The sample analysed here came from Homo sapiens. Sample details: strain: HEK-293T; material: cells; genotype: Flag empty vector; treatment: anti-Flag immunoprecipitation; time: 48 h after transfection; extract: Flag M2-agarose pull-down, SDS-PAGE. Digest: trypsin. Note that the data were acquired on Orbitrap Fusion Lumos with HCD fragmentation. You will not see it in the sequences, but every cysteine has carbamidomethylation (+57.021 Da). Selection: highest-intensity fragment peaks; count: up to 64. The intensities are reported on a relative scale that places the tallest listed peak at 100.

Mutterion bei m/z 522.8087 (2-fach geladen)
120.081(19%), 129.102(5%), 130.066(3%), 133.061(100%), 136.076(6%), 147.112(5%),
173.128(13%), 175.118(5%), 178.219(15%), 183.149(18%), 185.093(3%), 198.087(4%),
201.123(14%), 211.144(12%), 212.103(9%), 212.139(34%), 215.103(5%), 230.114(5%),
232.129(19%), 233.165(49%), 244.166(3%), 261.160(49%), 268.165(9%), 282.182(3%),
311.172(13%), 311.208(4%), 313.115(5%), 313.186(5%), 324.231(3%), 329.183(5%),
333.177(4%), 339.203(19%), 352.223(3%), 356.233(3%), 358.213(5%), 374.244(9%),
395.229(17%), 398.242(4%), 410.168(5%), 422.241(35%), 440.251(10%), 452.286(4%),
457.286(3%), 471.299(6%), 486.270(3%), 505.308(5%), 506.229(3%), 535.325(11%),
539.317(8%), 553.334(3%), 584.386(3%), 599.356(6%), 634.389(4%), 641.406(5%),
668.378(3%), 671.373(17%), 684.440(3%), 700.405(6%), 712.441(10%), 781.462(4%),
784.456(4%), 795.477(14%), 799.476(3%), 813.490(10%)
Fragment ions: immonium F = 120.081 | y1+ = 133.061 | internal TV-CO = 173.128 | internal LP-CO = 183.149 | internal TV = 201.123 | internal LP = 211.144 | internal GAT-H2O = 212.103 | y2-NH3+ = 215.103 | internal GAT = 230.114 | y2+ = 232.129 | a2+ = 233.165 | b2+ = 261.160 | internal PIG = 268.165 | internal ILP = 324.231 | internal GATV = 329.183 | y3+ = 333.177 | internal PIGA = 339.203 | b3-H2O+ = 356.233 | b3+ = 374.244 | internal PIGAT = 440.251 | b4+ = 471.299 | internal PIGATV = 539.317 | b5+ = 584.386 | b6+ = 641.406 | y7+ = 671.373 | b7+ = 712.441 | y8+ = 784.456 | b8-H2O+ = 795.477 | b8+ = 813.490
Peptide call: FILPIGATVN
Match confidence: 99%
Could also be: nothing close
Bonds covered: 8 of 9
Order taken from the database: F1-I2